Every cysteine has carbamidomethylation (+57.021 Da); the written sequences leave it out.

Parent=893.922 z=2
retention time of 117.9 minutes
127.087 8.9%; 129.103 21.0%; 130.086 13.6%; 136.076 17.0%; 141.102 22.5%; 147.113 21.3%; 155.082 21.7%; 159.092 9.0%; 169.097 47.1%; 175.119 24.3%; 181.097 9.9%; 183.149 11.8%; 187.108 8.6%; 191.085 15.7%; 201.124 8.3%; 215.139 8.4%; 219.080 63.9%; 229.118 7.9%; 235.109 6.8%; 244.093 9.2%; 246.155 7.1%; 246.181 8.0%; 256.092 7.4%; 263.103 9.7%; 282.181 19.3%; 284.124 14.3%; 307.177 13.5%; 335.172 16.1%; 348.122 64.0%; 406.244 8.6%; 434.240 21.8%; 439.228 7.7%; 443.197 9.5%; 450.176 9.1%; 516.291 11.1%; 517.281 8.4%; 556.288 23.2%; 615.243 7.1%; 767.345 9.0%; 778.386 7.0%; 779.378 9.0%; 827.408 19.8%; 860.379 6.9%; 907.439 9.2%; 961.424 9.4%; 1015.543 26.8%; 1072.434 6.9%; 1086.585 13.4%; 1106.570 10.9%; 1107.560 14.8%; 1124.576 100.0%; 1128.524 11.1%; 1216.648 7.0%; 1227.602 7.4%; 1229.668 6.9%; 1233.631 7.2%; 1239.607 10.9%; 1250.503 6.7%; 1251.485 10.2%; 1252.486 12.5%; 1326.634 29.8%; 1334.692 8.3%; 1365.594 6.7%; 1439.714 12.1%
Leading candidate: M[Oxidation]AEISDPTVGVDFYAR
Estimated confidence: 0.99
Molecular formula: C78H119N19O27S | Calculated mass: 1785.8244 Da | Matched intensity: 48% | Cleavages seen: 9 of 15 | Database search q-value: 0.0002 | Species: Caenorhabditis elegans | Measured neutral mass: 1785.829 Da
Peaks accounted for: 136.076 imm(Y); 155.082 b2-CH4SO+; 175.119 y1+; 191.085 a2+; 201.124 int IS; 219.080 b2+; 235.109 int YA; 246.155 y2+; 263.103 int DF; 284.124 b3-CH4SO+; 348.122 b3+; 443.197 b4-H2O+; 556.288 y4+; 827.408 y7+; 1106.570 y10-H2O+; 1107.560 y10-NH3+; 1124.576 y10+; 1239.607 y11+; 1326.634 y12+; 1439.714 y13+

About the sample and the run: The study's record names Caenorhabditis elegans and Homo sapiens. The peptides result from digestion with trypsin. Which instrument and fragmentation? Q Exactive HF and HCD.